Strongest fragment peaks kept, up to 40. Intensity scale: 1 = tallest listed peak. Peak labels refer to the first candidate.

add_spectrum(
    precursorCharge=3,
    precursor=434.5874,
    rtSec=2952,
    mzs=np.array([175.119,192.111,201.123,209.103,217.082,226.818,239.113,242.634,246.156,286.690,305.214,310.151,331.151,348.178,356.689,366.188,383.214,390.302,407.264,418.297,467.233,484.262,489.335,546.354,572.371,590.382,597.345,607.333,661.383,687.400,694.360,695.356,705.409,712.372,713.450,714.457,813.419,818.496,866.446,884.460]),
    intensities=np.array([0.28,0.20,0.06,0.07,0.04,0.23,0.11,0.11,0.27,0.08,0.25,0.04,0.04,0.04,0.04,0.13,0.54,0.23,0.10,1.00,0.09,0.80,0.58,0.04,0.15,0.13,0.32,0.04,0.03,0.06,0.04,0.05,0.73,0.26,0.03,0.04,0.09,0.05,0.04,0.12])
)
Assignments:
175.119 y1
246.156 y2
383.214 y3
192.111 y3++
484.262 y4
242.634 y4++
597.345 y5
712.372 y6
356.689 y6++
813.419 y7
884.460 y8
418.297 b1
489.335 b2
590.382 b3
705.409 b4
818.496 b5
366.188 y3-NH3
467.233 y4-NH3
694.360 y6-H2O
348.178 y6-NH3++
866.446 y8-H2O
572.371 b3-H2O
687.400 b4-H2O
390.302 a1
209.103 HA internal
217.082 TD internal
239.113 TH internal
310.151 THA internal
305.214 whole tag
Sequence: (tmtpro)-LATDLTHAR
Assignment confidence: 0.99
Modifications: a TMTpro tag on the N-terminus
Molecular formula: C50[13C]7H97N15[15N]2O17
Calculated monoisotopic mass: 1300.7424 Da
Measured neutral mass: 1300.740 Da
Order not fixed by the main ion series: none

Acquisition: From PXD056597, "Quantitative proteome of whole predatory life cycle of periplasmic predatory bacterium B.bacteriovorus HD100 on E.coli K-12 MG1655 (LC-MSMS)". Organism: Bdellovibrio bacteriovorus HD100. Recorded for this sample: strain: HD100 and K-12 MG1655; material: cell pellet; genotype: wild type; medium: Ca/HEPES buffer. The enzyme used for digestion was trypsin. Spectra from Orbitrap Fusion Lumos.